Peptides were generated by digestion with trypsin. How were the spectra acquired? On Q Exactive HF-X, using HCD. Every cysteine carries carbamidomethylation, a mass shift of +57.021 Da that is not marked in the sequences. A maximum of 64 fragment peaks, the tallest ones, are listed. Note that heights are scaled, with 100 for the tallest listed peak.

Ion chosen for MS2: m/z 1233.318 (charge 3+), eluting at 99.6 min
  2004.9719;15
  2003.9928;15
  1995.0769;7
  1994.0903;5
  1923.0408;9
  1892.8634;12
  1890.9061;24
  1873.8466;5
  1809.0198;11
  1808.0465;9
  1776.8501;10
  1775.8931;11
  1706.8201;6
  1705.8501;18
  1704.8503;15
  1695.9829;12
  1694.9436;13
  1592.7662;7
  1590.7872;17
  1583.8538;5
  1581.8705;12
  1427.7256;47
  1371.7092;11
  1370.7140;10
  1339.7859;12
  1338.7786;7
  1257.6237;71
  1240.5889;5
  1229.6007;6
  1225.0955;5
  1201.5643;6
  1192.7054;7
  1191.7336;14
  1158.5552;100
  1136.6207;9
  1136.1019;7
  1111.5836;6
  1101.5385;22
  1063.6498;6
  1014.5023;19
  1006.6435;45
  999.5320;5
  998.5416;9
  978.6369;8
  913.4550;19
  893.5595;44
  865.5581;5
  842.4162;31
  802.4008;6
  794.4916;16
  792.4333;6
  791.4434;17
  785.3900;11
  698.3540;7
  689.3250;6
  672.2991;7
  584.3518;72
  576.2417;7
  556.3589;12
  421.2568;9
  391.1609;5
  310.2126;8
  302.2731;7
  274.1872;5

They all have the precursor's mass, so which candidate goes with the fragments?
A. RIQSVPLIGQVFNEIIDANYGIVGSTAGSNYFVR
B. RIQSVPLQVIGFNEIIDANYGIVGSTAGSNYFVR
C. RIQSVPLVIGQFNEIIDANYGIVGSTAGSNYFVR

Chosen: C (RIQSVPLVIGQFNEIIDANYGIVGSTAGSNYFVR). Per candidate, the matched b and y ions number 28 for A, 28 for B and 31 for C.

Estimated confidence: very strong
Peaks accounted for: y2 = 274.19, y3 = 421.26, y5 = 698.35, y6 = 785.39, y7 = 842.42, y8 = 913.46, y9 = 1014.50, y10 = 1101.54, y11 = 1158.56, y12 = 1257.62, y13 = 1370.71, y14 = 1427.73, y15 = 1590.79, y16 = 1704.85, y17 = 1775.89, y18 = 1890.91, y19 = 2003.99, b5 = 584.35, b7 = 794.49, b8 = 893.56, b9 = 1006.64, b10 = 1063.65, b11 = 1191.73, b12 = 1338.78, b14 = 1581.87, b14(2+) = 791.44, b15 = 1694.94, b16 = 1808.05, b17 = 1923.04, b18 = 1994.09, b20(2+) = 1136.10, y12-NH3 = 1240.59, y18-NH3 = 1873.85, y32-H2O(2+) = 1705.85, a5 = 556.36, a8 = 865.56, internal VPL = 310.21, internal FNE = 391.16, b12+i = 1339.79, y13+i = 1371.71, b18+i = 1995.08